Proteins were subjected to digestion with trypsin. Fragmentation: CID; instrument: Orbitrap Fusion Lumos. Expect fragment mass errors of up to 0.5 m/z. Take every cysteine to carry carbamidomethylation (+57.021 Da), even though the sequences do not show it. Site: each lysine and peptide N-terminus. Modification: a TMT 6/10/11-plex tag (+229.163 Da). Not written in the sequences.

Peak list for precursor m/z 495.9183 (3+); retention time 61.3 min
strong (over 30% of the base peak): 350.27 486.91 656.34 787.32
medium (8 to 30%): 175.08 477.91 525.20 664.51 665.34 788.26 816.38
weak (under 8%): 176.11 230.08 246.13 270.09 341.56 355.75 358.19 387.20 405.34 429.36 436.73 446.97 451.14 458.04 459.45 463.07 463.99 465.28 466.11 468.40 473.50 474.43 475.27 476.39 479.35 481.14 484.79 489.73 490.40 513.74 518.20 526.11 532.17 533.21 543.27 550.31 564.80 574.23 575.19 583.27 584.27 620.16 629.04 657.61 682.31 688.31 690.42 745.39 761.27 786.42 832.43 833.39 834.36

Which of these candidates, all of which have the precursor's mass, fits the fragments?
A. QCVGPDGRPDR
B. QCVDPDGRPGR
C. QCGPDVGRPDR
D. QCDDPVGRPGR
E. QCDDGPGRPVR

The answer is QCGPDVGRPDR, option C.

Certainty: secure, 99%
Ion assignments:
175.08  y1+
387.20  y3+
543.27  y4+
350.27  y6++
484.79  y9++
564.80  y10++
358.19  b1+
518.20  b2+
575.19  b3+
787.32  b5+
656.34  b10++
525.20  y4-H2O+
526.11  y4-H2O+ M+1
788.26  b5+ M+1